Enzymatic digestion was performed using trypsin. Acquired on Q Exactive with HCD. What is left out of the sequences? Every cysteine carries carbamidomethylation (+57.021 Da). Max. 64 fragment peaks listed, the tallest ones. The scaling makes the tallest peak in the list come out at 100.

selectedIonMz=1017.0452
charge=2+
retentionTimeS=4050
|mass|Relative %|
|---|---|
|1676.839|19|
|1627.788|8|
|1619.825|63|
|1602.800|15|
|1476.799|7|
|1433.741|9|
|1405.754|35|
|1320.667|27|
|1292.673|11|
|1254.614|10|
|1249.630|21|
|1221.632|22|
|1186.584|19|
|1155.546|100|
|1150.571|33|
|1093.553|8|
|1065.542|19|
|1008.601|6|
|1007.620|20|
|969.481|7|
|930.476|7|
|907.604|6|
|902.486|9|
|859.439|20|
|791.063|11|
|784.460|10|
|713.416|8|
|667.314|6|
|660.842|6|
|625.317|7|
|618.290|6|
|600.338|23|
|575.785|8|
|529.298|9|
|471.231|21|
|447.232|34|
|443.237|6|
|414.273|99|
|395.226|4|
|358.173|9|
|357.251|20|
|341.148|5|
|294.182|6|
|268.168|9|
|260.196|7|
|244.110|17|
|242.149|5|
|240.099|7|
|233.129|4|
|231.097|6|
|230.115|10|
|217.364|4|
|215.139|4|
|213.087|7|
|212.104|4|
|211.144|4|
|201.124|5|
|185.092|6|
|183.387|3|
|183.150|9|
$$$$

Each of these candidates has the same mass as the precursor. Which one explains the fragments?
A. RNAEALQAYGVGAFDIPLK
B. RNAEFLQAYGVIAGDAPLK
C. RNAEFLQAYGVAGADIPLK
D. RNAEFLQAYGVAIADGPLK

RNAEFLQAYGVAIADGPLK, labeled D.

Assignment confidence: firm
Peak annotations: 183.150: int PL-CO; 211.144: int PL; 242.149: int LQ; 260.196: y2; 268.168: int GPL; 341.148: int ADGP; 357.251: y3; 414.273: y4; 443.237: a4; 471.231: b4; 529.298: y5; 575.785: b10++; 600.338: y6; 618.290: b5; 625.317: b11++; 660.842: b12++; 713.416: y7; 784.460: y8; 859.439: b7; 902.486: a8; 930.476: b8; 1065.542: a9; 1093.553: b9; 1150.571: b10; 1221.632: a11; 1249.630: b11; 1292.673: a12; 1320.667: b12; 1405.754: a13; 1433.741: b13; 1602.800: b15-NH3; 1619.825: b15; 1676.839: b16